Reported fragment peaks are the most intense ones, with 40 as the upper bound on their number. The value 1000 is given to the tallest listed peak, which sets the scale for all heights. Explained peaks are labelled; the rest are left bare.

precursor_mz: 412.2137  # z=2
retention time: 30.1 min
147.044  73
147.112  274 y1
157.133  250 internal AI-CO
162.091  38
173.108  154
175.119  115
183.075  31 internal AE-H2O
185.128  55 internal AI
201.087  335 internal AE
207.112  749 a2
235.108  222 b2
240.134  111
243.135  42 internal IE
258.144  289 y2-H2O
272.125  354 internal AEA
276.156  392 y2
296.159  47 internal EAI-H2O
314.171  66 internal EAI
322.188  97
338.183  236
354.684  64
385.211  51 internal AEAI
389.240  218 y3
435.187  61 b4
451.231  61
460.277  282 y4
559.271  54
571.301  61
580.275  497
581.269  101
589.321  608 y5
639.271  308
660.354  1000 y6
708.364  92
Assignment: YAEAIEK
Conf.: 99%
Mods: none
Theoretical neutral mass: 822.4123 Da
Mass error: +0.6 ppm
Explained intensity: 72%
Bonds covered: 6 of 6

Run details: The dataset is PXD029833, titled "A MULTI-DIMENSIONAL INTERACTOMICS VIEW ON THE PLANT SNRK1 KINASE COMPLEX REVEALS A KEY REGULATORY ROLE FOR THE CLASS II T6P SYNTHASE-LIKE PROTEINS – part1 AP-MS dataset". The sample derives from Arabidopsis thaliana. For digestion, trypsin was used.